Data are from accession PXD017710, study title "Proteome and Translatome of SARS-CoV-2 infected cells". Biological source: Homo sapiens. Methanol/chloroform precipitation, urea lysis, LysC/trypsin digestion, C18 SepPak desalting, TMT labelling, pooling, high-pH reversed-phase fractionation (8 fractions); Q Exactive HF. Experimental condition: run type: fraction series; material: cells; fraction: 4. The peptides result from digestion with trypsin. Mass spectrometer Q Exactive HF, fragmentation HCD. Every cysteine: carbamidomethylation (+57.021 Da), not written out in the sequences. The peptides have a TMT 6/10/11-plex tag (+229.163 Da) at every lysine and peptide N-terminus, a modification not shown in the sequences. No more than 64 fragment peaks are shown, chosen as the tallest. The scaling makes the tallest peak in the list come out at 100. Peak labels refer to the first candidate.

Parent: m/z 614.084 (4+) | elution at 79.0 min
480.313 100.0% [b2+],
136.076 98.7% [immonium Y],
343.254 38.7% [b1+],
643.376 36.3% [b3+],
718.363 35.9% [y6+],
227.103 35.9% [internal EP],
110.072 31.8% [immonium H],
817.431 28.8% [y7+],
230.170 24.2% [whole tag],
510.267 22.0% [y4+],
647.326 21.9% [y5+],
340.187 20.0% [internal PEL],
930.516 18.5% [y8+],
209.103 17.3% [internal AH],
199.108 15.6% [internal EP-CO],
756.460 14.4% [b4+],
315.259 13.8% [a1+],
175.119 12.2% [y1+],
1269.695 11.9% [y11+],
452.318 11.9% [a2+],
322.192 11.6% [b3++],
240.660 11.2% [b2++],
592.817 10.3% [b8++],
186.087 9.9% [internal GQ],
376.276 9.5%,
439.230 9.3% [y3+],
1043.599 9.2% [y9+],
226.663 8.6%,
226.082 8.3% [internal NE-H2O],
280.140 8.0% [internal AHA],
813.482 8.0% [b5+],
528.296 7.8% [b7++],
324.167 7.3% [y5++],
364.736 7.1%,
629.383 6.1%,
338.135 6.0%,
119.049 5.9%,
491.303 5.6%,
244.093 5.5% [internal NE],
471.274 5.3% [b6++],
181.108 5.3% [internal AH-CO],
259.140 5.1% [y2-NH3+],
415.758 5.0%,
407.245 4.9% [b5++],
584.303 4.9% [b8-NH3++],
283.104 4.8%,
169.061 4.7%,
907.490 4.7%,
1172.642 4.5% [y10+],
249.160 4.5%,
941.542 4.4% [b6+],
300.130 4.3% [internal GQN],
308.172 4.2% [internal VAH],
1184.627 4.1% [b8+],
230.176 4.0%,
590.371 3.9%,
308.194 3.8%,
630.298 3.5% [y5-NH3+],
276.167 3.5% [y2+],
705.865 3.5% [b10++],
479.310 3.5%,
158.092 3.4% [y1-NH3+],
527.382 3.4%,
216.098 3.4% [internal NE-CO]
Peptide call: IHYIGQNEPELLVAHAYTR
Certainty: 99%
PTMs: only the fixed ones
Monoisotopic mass: 2452.3066 Da
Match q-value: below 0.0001
Protein's organism: Homo sapiens